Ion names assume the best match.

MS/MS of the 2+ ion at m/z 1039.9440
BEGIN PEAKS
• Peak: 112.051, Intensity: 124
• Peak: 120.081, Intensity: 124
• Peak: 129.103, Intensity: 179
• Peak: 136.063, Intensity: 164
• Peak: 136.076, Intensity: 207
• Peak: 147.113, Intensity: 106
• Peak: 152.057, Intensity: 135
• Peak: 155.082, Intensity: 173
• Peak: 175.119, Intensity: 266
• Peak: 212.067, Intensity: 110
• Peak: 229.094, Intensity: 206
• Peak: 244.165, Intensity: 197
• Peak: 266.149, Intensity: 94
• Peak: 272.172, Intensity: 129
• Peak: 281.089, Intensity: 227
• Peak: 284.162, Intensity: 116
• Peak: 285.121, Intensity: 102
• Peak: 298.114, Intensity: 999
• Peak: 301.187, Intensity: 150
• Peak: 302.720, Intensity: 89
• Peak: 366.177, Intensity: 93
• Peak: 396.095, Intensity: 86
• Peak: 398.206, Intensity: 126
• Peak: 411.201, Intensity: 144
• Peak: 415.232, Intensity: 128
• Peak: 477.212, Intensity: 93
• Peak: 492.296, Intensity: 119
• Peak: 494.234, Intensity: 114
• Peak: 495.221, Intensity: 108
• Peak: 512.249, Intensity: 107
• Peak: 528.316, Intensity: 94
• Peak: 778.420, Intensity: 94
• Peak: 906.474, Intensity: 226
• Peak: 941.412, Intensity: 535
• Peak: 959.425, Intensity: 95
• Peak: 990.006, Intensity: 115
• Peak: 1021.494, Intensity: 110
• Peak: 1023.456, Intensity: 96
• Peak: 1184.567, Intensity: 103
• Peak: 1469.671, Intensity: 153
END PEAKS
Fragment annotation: 129.10 (y1-18), 136.08 (Imm-Y), 147.11 (y1), 155.08 (int(PG)), 212.07 (b2-17), 229.09 (b2), 244.17 (y2), 281.09 (int(S[+79.9663]I)), 284.16 (y3-17), 298.11 (b3-98), 301.19 (y3), 396.10 (b3), 398.21 (y4-17), 411.20 (b4-98), 415.23 (y4), 512.25 (b5-98), 528.32 (y5), 778.42 (y7), 906.47 (y9), 1021.49 (y10), 1184.57 (y11), 1469.67 (y14)
Best candidate: NNS[+79.9663]ITPGMYDGASYLNGPK, fairly confident, 90%; alternatively NNSIT[+79.9663]PGMYDGASYLNGPK, doubtful, 10%
Explained intensity: 61%
Backbone bonds with an ion: 12 of 18

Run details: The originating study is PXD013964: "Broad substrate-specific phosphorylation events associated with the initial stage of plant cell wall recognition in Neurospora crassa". The origin of the sample is Neurospora crassa. Conditions of this sample: strain: FGSC 2489; genotype: wild type; medium: Vogel's salts, pre-grown on 2% sucrose; treatment: D-galacturonic acid + L-rhamnose; dose: 1 mM each; time: 2 minute; extract: IMAC phosphopeptide enrichment. Proteins were subjected to digestion with trypsin. Instrument = Q Exactive.